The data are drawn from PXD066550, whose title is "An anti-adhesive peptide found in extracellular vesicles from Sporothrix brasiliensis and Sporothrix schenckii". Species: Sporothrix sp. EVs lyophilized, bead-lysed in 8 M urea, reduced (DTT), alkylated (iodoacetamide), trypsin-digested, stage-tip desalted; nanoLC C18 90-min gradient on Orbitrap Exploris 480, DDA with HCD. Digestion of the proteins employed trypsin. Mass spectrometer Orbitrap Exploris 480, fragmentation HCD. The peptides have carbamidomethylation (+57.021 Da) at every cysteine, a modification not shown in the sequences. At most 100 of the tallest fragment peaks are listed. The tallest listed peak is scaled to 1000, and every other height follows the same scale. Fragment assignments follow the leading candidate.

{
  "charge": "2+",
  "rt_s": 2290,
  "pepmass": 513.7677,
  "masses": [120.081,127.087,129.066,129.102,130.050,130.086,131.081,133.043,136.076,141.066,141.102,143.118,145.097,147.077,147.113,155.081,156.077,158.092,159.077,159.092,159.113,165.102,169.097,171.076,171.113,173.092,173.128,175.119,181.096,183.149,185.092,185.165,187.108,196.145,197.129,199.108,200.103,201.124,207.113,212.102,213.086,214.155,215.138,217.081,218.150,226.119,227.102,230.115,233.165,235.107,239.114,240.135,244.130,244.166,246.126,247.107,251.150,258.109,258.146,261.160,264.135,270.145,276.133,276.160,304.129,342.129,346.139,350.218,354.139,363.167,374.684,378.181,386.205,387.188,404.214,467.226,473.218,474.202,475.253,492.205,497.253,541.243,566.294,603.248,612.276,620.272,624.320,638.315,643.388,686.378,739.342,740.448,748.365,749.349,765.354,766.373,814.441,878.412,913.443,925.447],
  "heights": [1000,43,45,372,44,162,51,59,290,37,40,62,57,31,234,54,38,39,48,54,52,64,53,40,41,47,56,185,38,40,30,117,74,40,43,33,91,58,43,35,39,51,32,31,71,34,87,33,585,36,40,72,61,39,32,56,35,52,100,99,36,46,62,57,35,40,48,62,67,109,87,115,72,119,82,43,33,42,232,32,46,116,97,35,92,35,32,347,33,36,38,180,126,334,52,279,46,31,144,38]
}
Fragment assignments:
* 120.08 = imm. F
* 129.10 = y1-H2O
* 130.09 = y1-NH3
* 136.08 = imm. Y
* 147.11 = y1
* 200.10 = int. AQ
* 207.11 = int. YA-CO
* 230.12 = int. QE-CO
* 233.17 = a2
* 235.11 = int. YA
* 258.11 = int. QE
* 258.15 = y2-H2O
* 261.16 = b2
* 276.13 = int. FQ
* 363.17 = int. QYA
* 374.68 = y6-H2O²⁺
* 386.21 = y3-H2O
* 387.19 = y3-NH3
* 404.21 = y3
* 475.25 = y4
* 638.32 = y5
* 748.37 = y6-H2O
* 749.35 = y6-NH3
* 766.37 = y6
* 913.44 = y7
Possible sequences:
- LFQYAQEK: 99%
Modifications: none; Mass error: +2.6 ppm; Matched intensity: 56%; Observed mass: 1025.521 Da; Residues whose order the peaks leave open: Q6-E7